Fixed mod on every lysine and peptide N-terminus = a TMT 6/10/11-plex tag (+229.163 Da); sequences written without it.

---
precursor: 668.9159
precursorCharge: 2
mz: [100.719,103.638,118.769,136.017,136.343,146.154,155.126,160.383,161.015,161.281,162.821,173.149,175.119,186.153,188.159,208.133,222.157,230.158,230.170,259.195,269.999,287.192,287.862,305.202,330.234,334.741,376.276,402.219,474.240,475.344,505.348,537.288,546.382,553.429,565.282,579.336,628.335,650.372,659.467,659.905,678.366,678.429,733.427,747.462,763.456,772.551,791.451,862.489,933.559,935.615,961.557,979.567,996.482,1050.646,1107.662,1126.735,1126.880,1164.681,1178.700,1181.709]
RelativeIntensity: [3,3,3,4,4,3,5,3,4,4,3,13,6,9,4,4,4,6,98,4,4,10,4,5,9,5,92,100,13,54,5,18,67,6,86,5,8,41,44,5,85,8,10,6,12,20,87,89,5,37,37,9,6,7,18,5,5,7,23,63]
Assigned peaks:
376.28,y1 +K
475.34,y2 +V
546.38,y3 +A
659.47,y4 +L
330.23,y4^2
772.55,y5 +I
935.62,y6 +Y
1050.65,y7 +D
287.19,b1 +G
402.22,b2 +D
565.28,b3 +Y
678.37,b4 +I
791.45,b5 +L
862.49,b6 +A
961.56,b7 +V
259.20,a1
537.29,a3
650.37,a4
763.46,a5
933.56,a7
659.91,precursor-H2O^2
230.17,whole tag
Candidate: GDYILAVK, confident, 99%
Mods: only the fixed ones
Chemical formula: C57[13C]8H107N11[15N]2O16
Error: +0.3 ppm
Intensity explained: 77%
Bond coverage: 7 of 7
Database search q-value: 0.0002
Source protein: Filamin B (FLNB, A0A8C0PEU4)
Order not shown by the fragments: none

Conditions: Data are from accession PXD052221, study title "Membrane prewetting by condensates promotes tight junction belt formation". The sample was sourced from Canis lupus familiaris. The digesting enzyme was trypsin. The instrument in this experiment was Orbitrap Fusion Lumos.